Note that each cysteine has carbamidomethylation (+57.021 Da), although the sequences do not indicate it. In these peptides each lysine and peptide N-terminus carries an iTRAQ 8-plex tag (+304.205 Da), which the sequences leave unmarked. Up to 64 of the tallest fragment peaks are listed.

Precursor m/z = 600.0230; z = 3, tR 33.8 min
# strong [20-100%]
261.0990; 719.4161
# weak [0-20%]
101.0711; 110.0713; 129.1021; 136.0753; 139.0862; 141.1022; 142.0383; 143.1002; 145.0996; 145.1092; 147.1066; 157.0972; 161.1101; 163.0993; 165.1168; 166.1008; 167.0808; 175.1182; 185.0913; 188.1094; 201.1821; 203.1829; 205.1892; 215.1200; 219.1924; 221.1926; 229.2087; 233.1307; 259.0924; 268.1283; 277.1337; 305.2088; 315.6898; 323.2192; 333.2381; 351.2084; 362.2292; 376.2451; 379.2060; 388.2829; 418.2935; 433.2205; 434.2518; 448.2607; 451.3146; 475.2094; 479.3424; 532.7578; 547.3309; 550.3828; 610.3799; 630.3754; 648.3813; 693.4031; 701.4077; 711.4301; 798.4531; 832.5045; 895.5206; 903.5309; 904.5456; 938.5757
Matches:
1. EITALAPSIM[Oxidation]K (prob. 0.99)
Mods: oxidation on M10; Calculated mass: 1797.0531 Da; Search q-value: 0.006; Observed mass: 1797.047 Da; Order taken from the database: I9-M10
Marked peaks:
- intact tag, 305.2088
- b1, 434.2518
- y5++, 448.2607
- y1, 451.3146
- b2, 547.3309
- b3-H2O, 630.3754
- b3, 648.3813
- b4-H2O, 701.4077
- y3, 711.4301
- b4, 719.4161
- y4, 798.4531
- b5, 832.5045
- y5, 895.5206
- b6, 903.5309

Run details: Digested with trypsin. Recorded on Q Exactive.